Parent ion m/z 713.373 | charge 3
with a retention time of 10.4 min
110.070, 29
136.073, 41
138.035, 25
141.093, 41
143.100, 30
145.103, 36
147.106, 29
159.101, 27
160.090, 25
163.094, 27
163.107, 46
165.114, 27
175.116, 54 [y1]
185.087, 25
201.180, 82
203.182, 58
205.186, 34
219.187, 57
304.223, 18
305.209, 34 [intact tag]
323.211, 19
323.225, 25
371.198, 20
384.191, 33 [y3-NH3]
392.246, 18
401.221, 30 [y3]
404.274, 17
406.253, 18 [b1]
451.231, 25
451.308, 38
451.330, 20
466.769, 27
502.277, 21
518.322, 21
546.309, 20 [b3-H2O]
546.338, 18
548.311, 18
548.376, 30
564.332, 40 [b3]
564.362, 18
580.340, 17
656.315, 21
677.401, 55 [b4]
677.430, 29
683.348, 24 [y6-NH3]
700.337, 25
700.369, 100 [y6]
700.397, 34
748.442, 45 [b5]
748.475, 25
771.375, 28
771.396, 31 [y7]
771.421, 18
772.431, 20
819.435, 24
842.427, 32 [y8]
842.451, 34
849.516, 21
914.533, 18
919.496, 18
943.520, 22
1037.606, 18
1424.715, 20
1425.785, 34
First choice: (+304.21)-TSALATTSSATAAPTTPER, very strong
Mods: an iTRAQ 8-plex tag on the N-terminus
Monoisotopic mass: 2137.1169 Da
Intensity explained: 27%
Bond coverage: 9 of 18
Protein's organism: Arachis hypogaea
Observed mass: 2137.097 Da
Stretches of unproven order: S2-A3, T6-T11, P14-T16, P17-E18

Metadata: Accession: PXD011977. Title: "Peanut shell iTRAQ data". In terms of species, the sample is from Arachis hypogaea. Sample details: run type: fraction series; material: shell; extract: high-pH reversed-phase peptide fraction; itraq channels: mixed treatment conditions. Digestion of the proteins employed trypsin. Mass spectrometer: TripleTOF 5600.